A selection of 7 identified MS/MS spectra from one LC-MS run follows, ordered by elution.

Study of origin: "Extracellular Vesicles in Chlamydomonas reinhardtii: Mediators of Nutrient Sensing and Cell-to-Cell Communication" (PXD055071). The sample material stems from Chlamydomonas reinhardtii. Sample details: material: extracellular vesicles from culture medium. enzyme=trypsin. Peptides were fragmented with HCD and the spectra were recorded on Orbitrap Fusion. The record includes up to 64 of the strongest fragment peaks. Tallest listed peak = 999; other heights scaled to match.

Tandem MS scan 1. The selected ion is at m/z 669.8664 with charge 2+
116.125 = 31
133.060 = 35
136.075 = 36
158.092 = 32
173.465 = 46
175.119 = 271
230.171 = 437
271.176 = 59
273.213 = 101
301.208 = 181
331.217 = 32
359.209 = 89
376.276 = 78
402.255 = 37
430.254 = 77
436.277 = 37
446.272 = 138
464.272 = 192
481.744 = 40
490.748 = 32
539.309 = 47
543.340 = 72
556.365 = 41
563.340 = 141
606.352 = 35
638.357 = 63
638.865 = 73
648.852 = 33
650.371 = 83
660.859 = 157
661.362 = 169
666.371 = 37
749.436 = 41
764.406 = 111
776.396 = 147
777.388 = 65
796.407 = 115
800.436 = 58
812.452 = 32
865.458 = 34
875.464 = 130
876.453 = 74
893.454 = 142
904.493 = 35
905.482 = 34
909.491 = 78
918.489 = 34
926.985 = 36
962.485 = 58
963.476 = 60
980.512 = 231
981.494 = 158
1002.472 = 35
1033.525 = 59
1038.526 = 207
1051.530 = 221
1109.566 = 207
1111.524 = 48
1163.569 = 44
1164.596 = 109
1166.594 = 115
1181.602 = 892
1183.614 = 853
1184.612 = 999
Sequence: (tmt)-AYVSNESAIR
Conf.: high, 99%
Modifications: a TMT 6/10/11-plex tag on the N-terminus | Measured neutral mass: 1337.718 Da
Peak labels: 136.075 is Y immonium; 158.092 is y1-NH3; 175.119 is y1; 230.171 is cleaved tag; 271.176 is y2-NH3; 273.213 is a1; 301.208 is b1; 436.277 is a2; 446.272 is y4; 464.272 is b2; 563.340 is b3; 650.371 is b4; 660.859 is precursor-H2O^2; 661.362 is precursor-NH3^2; 764.406 is b5; 776.396 is y7; 865.458 is a6; 875.464 is y8; 893.454 is b6; 962.485 is b7-H2O; 963.476 is b7-NH3; 1033.525 is b8-H2O; 1038.526 is y9; 1051.530 is b8; 1164.596 is b9

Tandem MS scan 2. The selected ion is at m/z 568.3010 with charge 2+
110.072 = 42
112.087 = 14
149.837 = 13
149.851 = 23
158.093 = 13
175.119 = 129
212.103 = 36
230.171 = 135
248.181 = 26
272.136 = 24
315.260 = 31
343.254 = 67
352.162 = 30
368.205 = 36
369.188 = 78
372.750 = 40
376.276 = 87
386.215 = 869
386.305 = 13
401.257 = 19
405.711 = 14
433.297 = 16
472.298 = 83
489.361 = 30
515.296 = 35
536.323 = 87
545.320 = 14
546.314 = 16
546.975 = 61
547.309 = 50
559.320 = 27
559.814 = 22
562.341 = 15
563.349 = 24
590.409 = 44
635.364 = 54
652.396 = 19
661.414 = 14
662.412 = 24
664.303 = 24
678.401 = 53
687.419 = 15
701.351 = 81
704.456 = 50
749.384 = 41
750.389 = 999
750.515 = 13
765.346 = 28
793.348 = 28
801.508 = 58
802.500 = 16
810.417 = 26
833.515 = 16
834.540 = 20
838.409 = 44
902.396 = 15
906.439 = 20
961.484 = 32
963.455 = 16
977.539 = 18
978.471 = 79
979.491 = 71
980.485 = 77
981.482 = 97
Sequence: (tmt)-IEYDPNR
Conf.: fairly high, 95%
Modifications: a TMT 6/10/11-plex tag on the N-terminus | Measured neutral mass: 1134.587 Da
Peak labels: 112.087 is R-NH3 immonium; 158.093 is y1-NH3; 175.119 is y1; 212.103 is PN internal; 230.171 is cleaved tag; 272.136 is y2-NH3; 315.260 is a1; 343.254 is b1; 368.205 is y3-H2O; 369.188 is y3-NH3; 386.215 is y3; 472.298 is b2; 635.364 is b3; 664.303 is y5; 750.389 is b4; 793.348 is y6; 961.484 is b6

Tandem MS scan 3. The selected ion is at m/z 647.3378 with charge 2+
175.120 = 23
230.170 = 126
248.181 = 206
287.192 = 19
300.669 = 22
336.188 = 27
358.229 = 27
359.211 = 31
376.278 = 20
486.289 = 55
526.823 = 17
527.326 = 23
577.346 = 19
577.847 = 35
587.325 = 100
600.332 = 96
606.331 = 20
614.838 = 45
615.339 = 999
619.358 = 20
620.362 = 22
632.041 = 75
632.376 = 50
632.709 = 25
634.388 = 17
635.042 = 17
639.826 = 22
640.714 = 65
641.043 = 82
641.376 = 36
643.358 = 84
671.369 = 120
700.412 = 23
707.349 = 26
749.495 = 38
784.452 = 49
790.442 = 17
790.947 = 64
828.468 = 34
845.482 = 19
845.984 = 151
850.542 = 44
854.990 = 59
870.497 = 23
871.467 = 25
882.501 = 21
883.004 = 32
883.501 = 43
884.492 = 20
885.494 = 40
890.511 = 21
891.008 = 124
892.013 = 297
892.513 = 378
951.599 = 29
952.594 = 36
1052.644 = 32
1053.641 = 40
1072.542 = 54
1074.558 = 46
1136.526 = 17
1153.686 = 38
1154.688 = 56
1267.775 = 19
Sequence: (tmt)-EIDLQGM(ox)SR
Conf.: fairly high, 90%
Modifications: a TMT 6/10/11-plex tag on the N-terminus and oxidation on M7 | Measured neutral mass: 1292.661 Da
Peak labels: 175.120 is y1; 230.170 is cleaved tag; 359.211 is b1; 587.325 is b3; 615.339 is precursor-CH4SO^2; 643.358 is y6-CH4SO; 700.412 is b4; 707.349 is y6; 828.468 is b5; 871.467 is y8-CH4SO; 885.494 is b6

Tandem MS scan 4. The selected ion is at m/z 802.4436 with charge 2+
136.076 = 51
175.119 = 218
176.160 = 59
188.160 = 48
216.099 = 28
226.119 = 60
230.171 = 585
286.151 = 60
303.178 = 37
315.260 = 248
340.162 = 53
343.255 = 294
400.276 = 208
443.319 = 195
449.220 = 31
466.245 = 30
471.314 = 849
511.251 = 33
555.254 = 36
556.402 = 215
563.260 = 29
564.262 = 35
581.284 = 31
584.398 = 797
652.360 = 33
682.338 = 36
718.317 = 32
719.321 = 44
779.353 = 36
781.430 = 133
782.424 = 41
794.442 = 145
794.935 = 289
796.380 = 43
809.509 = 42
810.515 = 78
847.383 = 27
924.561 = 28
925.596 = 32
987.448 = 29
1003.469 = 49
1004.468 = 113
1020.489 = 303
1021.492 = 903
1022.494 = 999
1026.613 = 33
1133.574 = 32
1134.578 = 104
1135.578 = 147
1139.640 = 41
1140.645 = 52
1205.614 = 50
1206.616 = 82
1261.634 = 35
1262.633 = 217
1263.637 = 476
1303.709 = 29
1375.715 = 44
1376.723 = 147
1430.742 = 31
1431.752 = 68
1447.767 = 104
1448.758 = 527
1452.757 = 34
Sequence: (tmt)-LGAIPQNTNYQR
Conf.: high, 99%
Modifications: a TMT 6/10/11-plex tag on the N-terminus | Measured neutral mass: 1602.873 Da
Peak labels: 136.076 is Y immonium; 175.119 is y1; 230.171 is cleaved tag; 286.151 is y2-NH3; 303.178 is y2; 315.260 is a1; 340.162 is PQN internal; 343.255 is b1; 400.276 is b2; 443.319 is a3; 449.220 is y3-NH3; 466.245 is y3; 471.314 is b3; 555.254 is PQNTN internal; 556.402 is a4; 563.260 is y4-NH3; 584.398 is b4; 718.317 is PQNTNY internal; 809.509 is b6; 1003.469 is y8-NH3; 1020.489 is y8; 1133.574 is y9; 1261.634 is y11

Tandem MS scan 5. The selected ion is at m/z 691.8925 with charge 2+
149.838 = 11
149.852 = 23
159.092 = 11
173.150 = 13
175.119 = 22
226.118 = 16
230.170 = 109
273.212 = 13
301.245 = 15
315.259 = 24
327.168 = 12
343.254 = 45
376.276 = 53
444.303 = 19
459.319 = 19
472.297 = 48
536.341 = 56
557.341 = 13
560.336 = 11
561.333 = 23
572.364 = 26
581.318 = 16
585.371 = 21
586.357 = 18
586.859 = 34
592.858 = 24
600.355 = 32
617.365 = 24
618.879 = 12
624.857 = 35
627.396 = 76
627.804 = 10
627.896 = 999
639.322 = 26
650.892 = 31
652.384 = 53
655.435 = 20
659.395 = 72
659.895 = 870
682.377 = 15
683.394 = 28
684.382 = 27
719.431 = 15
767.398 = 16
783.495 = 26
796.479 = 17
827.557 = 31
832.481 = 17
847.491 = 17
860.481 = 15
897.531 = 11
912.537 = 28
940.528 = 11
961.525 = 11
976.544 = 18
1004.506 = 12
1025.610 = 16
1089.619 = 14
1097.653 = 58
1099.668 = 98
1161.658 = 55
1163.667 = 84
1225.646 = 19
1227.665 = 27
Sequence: (tmt)-LEQM(ox)LM(ox)K(tmt)
Conf.: fairly high, 90%
Modifications: a TMT 6/10/11-plex tag on the N-terminus, oxidation on M4, oxidation on M6 and a TMT 6/10/11-plex tag on K7 | Measured neutral mass: 1381.770 Da
Peak labels: 230.170 is cleaved tag; 315.259 is a1; 343.254 is b1; 376.276 is y1; 444.303 is a2; 472.297 is b2; 572.364 is a3; 600.355 is b3; 659.895 is precursor-CH4SO^2; 683.394 is b4-CH4SO; 719.431 is y4-CH4SO; 796.479 is b5-CH4SO; 832.481 is a5; 847.491 is y5-CH4SO; 860.481 is b5

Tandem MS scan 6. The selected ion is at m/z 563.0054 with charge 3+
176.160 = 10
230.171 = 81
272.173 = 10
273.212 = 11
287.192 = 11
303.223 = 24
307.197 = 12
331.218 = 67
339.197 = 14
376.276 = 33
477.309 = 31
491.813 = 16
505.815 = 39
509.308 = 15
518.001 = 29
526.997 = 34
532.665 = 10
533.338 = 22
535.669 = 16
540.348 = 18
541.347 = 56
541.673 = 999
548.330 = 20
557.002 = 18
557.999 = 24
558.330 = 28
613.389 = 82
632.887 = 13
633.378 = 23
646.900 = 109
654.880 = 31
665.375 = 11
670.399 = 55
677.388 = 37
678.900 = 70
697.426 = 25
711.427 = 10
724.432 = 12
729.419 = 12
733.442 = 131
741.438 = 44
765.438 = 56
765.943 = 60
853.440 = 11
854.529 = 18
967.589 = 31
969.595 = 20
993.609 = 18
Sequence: (tmt)-TPLEALRPGM(ox)K(tmt)
Conf.: high, 99%
Modifications: a TMT 6/10/11-plex tag on the N-terminus, oxidation on M10 and a TMT 6/10/11-plex tag on K11 | Measured neutral mass: 1685.994 Da
Peak labels: 230.171 is cleaved tag; 303.223 is a1; 307.197 is y4-CH4SO^2; 331.218 is b1; 339.197 is y4^2; 376.276 is y1; 477.309 is y7-CH4SO^2; 505.815 is b7^2; 509.308 is y7^2; 541.673 is precursor-CH4SO^3; 557.002 is precursor-H2O^3; 613.389 is y4-CH4SO; 646.900 is y10-CH4SO^2; 670.399 is b4; 677.388 is y4; 678.900 is y10^2; 741.438 is b5; 854.529 is b6

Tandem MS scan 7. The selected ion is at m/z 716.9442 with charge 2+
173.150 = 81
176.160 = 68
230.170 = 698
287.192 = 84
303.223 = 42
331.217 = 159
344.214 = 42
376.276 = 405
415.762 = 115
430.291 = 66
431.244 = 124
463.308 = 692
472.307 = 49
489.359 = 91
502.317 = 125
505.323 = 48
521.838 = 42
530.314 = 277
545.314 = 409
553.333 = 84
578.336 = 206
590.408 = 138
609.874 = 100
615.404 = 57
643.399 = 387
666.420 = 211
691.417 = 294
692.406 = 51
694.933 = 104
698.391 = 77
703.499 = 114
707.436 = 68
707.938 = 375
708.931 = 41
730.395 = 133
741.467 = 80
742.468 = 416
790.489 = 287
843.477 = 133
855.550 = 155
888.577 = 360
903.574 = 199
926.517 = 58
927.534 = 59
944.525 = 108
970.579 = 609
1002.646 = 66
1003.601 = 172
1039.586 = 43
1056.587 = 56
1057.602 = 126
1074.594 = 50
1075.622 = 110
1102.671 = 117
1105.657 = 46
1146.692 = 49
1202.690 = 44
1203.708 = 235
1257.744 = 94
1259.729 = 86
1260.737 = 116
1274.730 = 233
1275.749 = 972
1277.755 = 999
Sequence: (tmt)-GGSVIVIDSK(tmt)
Conf.: high, 99%
Modifications: a TMT 6/10/11-plex tag on the N-terminus and a TMT 6/10/11-plex tag on K10 | Measured neutral mass: 1431.874 Da
Peak labels: 230.170 is cleaved tag; 287.192 is b1; 344.214 is b2; 376.276 is y1; 431.244 is b3; 463.308 is y2; 502.317 is a4; 530.314 is b4; 578.336 is y3; 615.404 is a5; 643.399 is b5; 691.417 is y4; 707.938 is precursor-H2O^2; 742.468 is b6; 790.489 is y5; 855.550 is b7; 903.574 is y6; 970.579 is b8; 1002.646 is y7; 1057.602 is b9; 1146.692 is y9
Probably mixed in: (tmt)-TVDGQLTLK(tmt), 2+, precursor 716.94. Ions: 489.359 is y2; 545.314 is b3; 590.408 is y3; 730.395 is b5; 843.477 is b6; 888.577 is y6; 944.525 is b7; 1003.601 is y7; 1102.671 is y8